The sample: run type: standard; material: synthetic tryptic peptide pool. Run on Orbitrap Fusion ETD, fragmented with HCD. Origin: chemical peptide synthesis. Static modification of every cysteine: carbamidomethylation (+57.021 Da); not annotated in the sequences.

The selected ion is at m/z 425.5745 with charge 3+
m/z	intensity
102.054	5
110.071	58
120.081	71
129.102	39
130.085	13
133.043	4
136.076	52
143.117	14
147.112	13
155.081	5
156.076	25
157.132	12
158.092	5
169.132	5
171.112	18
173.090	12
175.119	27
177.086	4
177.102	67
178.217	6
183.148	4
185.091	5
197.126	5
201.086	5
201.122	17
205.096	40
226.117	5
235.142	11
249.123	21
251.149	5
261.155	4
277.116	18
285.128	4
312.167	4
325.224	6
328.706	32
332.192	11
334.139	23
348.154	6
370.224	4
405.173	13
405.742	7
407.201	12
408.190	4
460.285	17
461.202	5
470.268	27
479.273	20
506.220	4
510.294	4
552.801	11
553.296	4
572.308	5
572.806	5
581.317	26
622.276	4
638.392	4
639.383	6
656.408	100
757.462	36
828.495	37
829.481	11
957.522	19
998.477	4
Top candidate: IGFEATPVKANK
Conf.: almost certain
Close rivals: none in contention
Modified residues: none
Elemental formula: C58H95N15O17
Share of listed intensity explained: 72%
Bond coverage: 10 of 11
Peak assignments: 102.054 immonium E; 120.081 immonium F; 129.102 y1-H2O; 130.085 y1-NH3; 143.117 a2; 147.112 y1; 155.081 internal AT-H2O; 169.132 internal PV-CO; 171.112 b2; 173.090 internal AT; 177.102 internal GF-CO; 197.126 internal PV; 201.086 internal EA; 205.096 internal GF; 249.123 internal FE-CO; 261.155 y2; 277.116 internal FE; 325.224 internal PVK; 328.706 y6++; 332.192 y3; 334.139 internal GFE; 348.154 internal FEA; 370.224 y7-H2O++; 405.173 internal GFEA; 405.742 y8-H2O++; 460.285 y4; 470.268 y9-H2O++; 479.273 y9++; 510.294 internal PVKAN; 552.801 y10++; 553.296 y10++ 13C; 572.308 y11-H2O++; 572.806 y11-NH3++; 581.317 y11++; 639.383 y6-NH3; 656.408 y6; 757.462 y7; 828.495 y8; 957.522 y9